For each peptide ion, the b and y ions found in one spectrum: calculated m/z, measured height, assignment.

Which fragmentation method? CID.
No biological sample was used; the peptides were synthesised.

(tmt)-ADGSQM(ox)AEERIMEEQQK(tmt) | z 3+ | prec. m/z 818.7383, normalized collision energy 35
416.234	500 b2+
645.856	500 y8++
710.377	1000 y9++
761.435	250 y4+
1019.990	500 y15++
1021.519	250 y6+

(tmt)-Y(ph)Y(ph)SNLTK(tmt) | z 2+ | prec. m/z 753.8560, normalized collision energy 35
376.276	1000 y1+
473.200	200 b1+
477.323	810 y2+
590.407	490 y3+
716.230	160 b2+
791.482	170 y5+
803.262	70 b3+
917.305	470 b4+
1030.389	600 b5+
1034.512	260 y6+
1131.436	130 b6+

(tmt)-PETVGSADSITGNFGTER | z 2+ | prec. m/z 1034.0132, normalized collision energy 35
456.266	210 b2+
462.231	30 y4+
557.313	230 b3+
609.299	40 y5+
656.382	180 b4+
706.326	20 y14++
713.403	110 b5+
723.342	20 y6+
780.363	90 y7+
800.435	100 b6+
871.472	70 b7+
881.411	140 y8+
986.499	900 b8+
994.495	60 y9+
1073.531	100 b9+
1081.527	1000 y10+
1186.615	80 b10+
1196.554	100 y11+
1267.591	90 y12+
1287.663	60 b11+
1344.684	30 b12+
1354.623	90 y13+
1411.645	380 y14+
1458.727	60 b13+
1510.713	110 y15+
1605.796	40 b14+
1611.761	140 y16+
1662.817	10 b15+
1740.803	10 y17+
1892.907	80 b17+

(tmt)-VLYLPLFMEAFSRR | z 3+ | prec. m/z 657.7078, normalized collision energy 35
283.164	31 y4++
318.682	278 y5++
329.239	175 b1+
331.220	21 y2+
383.204	41 y6++
418.252	93 y3+
442.323	155 b2+
448.724	82 y7++
522.258	381 y8++
565.320	82 y4+
578.800	113 y9++
605.386	546 b3+
627.327	516 y10++
636.358	619 y5+
683.869	52 y11++
718.470	1000 b4+
765.400	351 y6+
815.523	62 b5+
821.942	825 y13++
896.441	72 y7+
899.002	990 b13++
928.607	485 b6+
1043.509	31 y8+
1075.675	175 b7+
1156.593	41 y9+
1206.716	10 b8+
1253.646	21 y10+
1335.758	72 b9+

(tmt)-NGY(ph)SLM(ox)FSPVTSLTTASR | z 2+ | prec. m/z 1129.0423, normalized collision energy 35
333.188	20 y3+
344.213	60 b1+
401.235	50 b2+
434.236	90 y4+
535.283	150 y5+
560.304	10 y11++
633.838	30 y12++
644.264	120 b3+
648.367	90 y6+
731.296	70 b4+
735.400	240 y7+
763.898	10 y14++
807.414	20 y15++
836.447	420 y8+
844.380	300 b5+
928.929	60 y16++
935.516	60 y9+
957.439	20 y17++
991.416	170 b6+
1032.568	1000 y10+
1119.600	390 y11+
1138.484	90 b7+
1225.516	100 b8+
1266.669	330 y12+
1322.569	30 b9+
1413.704	170 y13+
1421.637	180 b10+
1522.685	20 b11+
1526.788	60 y14+
1613.820	80 y15+
1722.801	10 b13+
1823.849	10 b14+
1856.850	20 y16+
1913.871	80 y17+
1995.934	10 b16+

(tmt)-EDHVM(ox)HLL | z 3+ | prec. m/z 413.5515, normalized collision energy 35
132.102	20 y1+
245.186	60 y2+
306.153	100 b3++
314.678	20 y5++
355.687	40 b4++
359.213	50 b1+
382.245	10 y3+
383.207	40 y6++
429.205	40 b5++
440.721	60 y7++
474.240	70 b2+
497.734	1000 b6++
529.280	40 y4+
554.276	320 b7++
611.299	40 b3+
628.349	30 y5+
710.367	20 b4+
857.402	20 b5+

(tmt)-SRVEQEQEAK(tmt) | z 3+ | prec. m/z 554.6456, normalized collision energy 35
237.155	66 b2++
288.681	16 y3++
351.211	410 b4++
352.711	33 y4++
376.276	541 y1+
415.240	213 b5++
417.232	16 y5++
447.313	918 y2+
473.303	115 b2+
479.761	1000 b6++
481.261	66 y6++
543.791	492 b7++
572.372	49 b3+
576.355	410 y3+
595.317	49 y8++
608.312	492 b8++
643.831	213 b9++
673.367	82 y9++
701.414	82 b4+
704.414	524 y4+
829.473	33 b5+
833.457	148 y5+
958.516	98 b6+
961.515	115 y6+
1086.574	16 b7+
1215.617	33 b8+
1286.654	16 b9+

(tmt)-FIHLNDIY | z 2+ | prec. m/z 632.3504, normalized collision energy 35
370.736	30 b4++
377.239	10 b1+
427.758	100 b5++
485.271	1000 b6++
490.323	60 b2+
541.813	700 b7++
740.466	70 b4+
774.378	10 y6+
854.509	10 b5+
969.536	20 b6+

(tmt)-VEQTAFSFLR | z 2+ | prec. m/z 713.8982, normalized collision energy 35
288.203	50 y2+
329.239	400 b1+
335.190	40 y5++
370.708	150 y6++
435.271	70 y3+
458.281	700 b2+
522.303	180 y4+
549.783	30 y9++
586.340	270 b3+
669.372	240 y5+
687.387	260 b4+
740.409	290 y6+
758.425	660 b5+
841.457	290 y7+
905.493	560 b6+
969.515	840 y8+
992.525	390 b7+
1098.558	1000 y9+
1139.593	330 b8+
1252.677	470 b9+

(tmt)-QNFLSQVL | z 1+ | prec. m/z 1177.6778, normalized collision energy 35
358.229	30 b1+
472.272	70 b2+
619.340	220 b3+
732.424	340 b4+
819.456	220 b5+
820.456	10 y7+
947.515	750 b6+
1046.583	1000 b7+